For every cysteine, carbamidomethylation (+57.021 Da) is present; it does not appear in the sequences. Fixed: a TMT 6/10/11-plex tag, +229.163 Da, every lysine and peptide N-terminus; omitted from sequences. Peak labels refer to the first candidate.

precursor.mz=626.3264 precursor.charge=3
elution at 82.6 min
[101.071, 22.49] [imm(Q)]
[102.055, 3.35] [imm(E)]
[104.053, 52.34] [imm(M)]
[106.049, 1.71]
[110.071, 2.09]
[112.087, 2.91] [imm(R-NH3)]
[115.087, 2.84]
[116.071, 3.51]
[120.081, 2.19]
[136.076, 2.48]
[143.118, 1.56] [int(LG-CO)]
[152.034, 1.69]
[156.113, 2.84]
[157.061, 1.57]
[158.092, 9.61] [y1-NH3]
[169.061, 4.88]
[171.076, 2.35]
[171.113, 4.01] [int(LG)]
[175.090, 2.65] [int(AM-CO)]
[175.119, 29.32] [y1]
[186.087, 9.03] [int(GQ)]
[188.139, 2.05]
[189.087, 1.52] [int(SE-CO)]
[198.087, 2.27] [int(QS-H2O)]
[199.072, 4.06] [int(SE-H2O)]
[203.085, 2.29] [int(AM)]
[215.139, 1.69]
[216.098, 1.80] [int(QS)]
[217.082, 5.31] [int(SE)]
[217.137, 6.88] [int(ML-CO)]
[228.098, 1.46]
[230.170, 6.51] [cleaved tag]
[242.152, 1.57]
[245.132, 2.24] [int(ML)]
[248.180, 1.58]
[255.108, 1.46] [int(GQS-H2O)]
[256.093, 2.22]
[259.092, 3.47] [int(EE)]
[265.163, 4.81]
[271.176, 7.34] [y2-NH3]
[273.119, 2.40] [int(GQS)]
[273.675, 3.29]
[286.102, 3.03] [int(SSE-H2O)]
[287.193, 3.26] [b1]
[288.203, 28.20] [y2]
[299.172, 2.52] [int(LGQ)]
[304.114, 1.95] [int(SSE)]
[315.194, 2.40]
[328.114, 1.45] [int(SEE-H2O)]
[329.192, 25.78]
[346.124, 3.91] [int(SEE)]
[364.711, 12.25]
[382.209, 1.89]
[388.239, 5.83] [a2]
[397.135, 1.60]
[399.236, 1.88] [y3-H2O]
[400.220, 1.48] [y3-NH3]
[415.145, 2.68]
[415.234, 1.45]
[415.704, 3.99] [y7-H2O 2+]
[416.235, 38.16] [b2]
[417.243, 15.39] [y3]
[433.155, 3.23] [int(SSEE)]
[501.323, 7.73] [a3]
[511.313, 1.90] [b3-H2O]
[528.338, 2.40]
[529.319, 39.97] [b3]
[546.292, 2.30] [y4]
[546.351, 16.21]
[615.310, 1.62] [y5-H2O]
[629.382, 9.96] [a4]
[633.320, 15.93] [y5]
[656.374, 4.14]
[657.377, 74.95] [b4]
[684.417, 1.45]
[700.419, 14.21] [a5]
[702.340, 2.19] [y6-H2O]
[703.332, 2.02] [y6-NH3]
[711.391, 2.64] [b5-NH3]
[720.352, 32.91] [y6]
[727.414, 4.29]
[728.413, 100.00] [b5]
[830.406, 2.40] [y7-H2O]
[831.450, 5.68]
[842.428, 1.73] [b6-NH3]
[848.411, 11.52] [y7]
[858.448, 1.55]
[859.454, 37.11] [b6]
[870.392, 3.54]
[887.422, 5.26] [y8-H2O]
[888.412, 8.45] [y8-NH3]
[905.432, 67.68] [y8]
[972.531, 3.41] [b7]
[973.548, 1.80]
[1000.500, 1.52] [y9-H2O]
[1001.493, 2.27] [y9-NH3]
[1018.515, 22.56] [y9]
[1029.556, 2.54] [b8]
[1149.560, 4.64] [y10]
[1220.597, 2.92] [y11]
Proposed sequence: GELQAMLGQSSEELR
Match confidence: very high
Competing matches: none
Mass error: +0.6 ppm
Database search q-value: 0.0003
Neutral mass: 1875.957 Da

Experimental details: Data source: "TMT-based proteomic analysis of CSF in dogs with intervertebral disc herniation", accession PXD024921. The sample comes from Canis lupus familiaris. Sample conditions: material: cerebrospinal fluid; multiplexed groups: intervertebral disc herniation and healthy control, with pooled internal standard. The proteins underwent trypsin digestion. Data were collected on Q Exactive Plus.